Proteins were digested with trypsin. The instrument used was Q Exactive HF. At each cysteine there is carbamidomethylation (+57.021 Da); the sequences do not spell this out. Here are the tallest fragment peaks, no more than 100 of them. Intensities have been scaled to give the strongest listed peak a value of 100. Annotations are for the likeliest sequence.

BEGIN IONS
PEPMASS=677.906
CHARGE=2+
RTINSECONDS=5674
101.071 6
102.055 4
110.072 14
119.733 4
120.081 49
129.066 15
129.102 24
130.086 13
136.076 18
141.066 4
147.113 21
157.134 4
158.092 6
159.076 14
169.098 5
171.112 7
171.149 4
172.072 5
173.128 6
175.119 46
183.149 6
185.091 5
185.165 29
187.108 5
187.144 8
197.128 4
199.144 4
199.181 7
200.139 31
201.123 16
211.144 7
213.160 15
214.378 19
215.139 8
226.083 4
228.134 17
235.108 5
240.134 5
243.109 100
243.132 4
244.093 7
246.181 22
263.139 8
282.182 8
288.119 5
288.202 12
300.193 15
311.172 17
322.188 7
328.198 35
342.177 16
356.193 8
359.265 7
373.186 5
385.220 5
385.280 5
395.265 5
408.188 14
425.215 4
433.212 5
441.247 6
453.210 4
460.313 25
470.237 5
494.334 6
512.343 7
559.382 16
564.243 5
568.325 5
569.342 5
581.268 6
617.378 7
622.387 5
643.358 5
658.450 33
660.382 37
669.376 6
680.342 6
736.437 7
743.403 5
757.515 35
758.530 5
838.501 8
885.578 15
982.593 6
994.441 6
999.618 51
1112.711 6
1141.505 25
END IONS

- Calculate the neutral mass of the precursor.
  Take the m/z, subtract 1.00728, multiply what remains by 2, and you get 1353.797 Da.

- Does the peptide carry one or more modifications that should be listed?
  No reportable modification.

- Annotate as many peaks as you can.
  243.109 = b3, 999.618 = y9, 328.198 = a4, 757.515 = y7, 658.450 = y6, 460.313 = y4, 129.102 = y1-18, 246.181 = y2, 147.113 = y1, 342.177 = internal NIN, 559.382 = y5, 885.578 = y8, 129.066 = b2, 300.193 = internal VVT, 130.086 = y1-17, 356.193 = b4, 282.182 = internal VVT-18, 359.265 = y3, 441.247 = internal NQVV, 982.593 = y9-17, 101.071 = a2, 581.268 = b6-17, 680.342 = b7-17, 1112.711 = y10, 470.237 = b5, 226.083 = b3-17, 453.210 = b5-17

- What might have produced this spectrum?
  {"AGNINQVVVTIVK": 0.99}

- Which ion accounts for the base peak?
  The ion b3 accounts for m/z 243.109: the first 3 residues (AGN), charge 1+.

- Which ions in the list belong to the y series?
  y1, y2, y3, y4, y5, y6, y7, y8, y9 and y10.

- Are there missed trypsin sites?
  No.